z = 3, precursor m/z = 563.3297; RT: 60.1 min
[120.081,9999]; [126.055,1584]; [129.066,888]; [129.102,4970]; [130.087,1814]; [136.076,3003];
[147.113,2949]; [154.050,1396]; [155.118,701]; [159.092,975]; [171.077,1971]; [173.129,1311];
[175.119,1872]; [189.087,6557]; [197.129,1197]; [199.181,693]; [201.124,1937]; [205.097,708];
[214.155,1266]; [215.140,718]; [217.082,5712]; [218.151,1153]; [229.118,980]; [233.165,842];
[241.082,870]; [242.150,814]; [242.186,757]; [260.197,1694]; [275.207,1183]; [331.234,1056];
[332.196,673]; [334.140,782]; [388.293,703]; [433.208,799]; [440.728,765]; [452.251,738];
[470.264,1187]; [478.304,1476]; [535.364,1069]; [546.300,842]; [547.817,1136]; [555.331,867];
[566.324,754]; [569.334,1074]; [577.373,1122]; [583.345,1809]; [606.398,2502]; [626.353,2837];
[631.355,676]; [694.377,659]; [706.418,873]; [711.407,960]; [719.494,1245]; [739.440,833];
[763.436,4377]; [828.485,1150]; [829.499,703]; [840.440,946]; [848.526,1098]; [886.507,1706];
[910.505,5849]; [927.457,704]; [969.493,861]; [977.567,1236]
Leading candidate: [+26.0157]-KVESLQEEIAFLKK (80%)
Measured neutral mass: 1686.967 Da
Ion assignments:
[120.081,9999] <immonium F>; [126.055,1584] <n/a>; [129.066,888] <n/a>; [129.102,4970] <y1-H2O>; [130.087,1814] <y1-NH3>; [136.076,3003] <n/a>;
[147.113,2949] <y1>; [154.050,1396] <n/a>; [155.118,701] <b1>; [159.092,975] <n/a>; [171.077,1971] <n/a>; [173.129,1311] <n/a>;
[175.119,1872] <n/a>; [189.087,6557] <n/a>; [197.129,1197] <n/a>; [199.181,693] <n/a>; [201.124,1937] <n/a>; [205.097,708] <n/a>;
[214.155,1266] <n/a>; [215.140,718] <n/a>; [217.082,5712] <n/a>; [218.151,1153] <n/a>; [229.118,980] <n/a>; [233.165,842] <n/a>;
[241.082,870] <n/a>; [242.150,814] <n/a>; [242.186,757] <n/a>; [260.197,1694] <n/a>; [275.207,1183] <y2>; [331.234,1056] <n/a>;
[332.196,673] <internal-IAF>; [334.140,782] <n/a>; [388.293,703] <y3>; [433.208,799] <n/a>; [440.728,765] <n/a>; [452.251,738] <b4-H2O>;
[470.264,1187] <b4>; [478.304,1476] <n/a>; [535.364,1069] <y4>; [546.300,842] <n/a>; [547.817,1136] <n/a>; [555.331,867] <n/a>;
[566.324,754] <b5-NH3>; [569.334,1074] <n/a>; [577.373,1122] <n/a>; [583.345,1809] <b5>; [606.398,2502] <y5>; [626.353,2837] <n/a>;
[631.355,676] <n/a>; [694.377,659] <b6-NH3>; [706.418,873] <n/a>; [711.407,960] <b6>; [719.494,1245] <n/a>; [739.440,833] <n/a>;
[763.436,4377] <n/a>; [828.485,1150] <n/a>; [829.499,703] <n/a>; [840.440,946] <b7>; [848.526,1098] <y7>; [886.507,1706] <n/a>;
[910.505,5849] <n/a>; [927.457,704] <n/a>; [969.493,861] <b8>; [977.567,1236] <y8>

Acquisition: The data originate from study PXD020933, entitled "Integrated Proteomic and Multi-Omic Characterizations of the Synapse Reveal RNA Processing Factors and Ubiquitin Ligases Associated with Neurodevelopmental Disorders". Species listed for the study: Homo sapiens and Mus musculus. The protein sample was treated with trypsin for digestion. Mass spectrometer Q Exactive, fragmentation HCD.